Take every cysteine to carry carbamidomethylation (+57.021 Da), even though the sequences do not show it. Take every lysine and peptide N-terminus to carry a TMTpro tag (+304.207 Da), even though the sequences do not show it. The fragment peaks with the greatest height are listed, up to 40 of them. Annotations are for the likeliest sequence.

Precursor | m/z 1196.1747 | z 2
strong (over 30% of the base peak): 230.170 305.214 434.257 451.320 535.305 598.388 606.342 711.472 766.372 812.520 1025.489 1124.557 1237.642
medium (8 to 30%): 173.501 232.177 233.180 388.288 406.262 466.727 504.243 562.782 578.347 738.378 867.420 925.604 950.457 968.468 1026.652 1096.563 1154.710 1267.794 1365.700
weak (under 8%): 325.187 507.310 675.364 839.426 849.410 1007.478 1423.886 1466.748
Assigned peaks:
y1 +K: 451.320
y2 +F: 598.388
y3 +L: 711.472
y4 +T: 812.520
y5 +L: 925.604
y6 +T: 1026.652
y7 +Q: 1154.710
y8 +L: 1267.794
y10 +GV: 1423.886
b1 +E: 434.257
b2 +T: 535.305
b3 +A: 606.342
b4 +C: 766.372
b5 +T: 867.420
b6 +T: 968.468
b7 +G: 1025.489
b8 +V: 1124.557
b9 +L: 1237.642
b10 +Q: 1365.700
b11 +T: 1466.748
b5-H2O: 849.410
b6-H2O: 950.457
b7-H2O: 1007.478
a1: 406.262
a2: 507.310
a3: 578.347
a4: 738.378
a5: 839.426
a8: 1096.563
whole tag: 305.214
Plausible peptides:
* ETACTTGVLQTLTLFK, probability 99%
Modified residues: only the fixed ones | Error: -1.2 ppm | Share of listed intensity explained: 85% | Backbone bonds with an ion: 15 of 15 | Source protein: Aspartyl aminopeptidase (Dnpep, A6JW17) | Location: 449-464 | Species: Rattus norvegicus | Observed mass: 2390.335 Da | Stretches of unproven order: none

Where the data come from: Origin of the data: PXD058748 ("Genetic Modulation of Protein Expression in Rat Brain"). Sample species: Rattus norvegicus. Sample conditions: material: whole brain. Protease used: trypsin. Mass spectrometer: Orbitrap Fusion. Fragmentation method: HCD.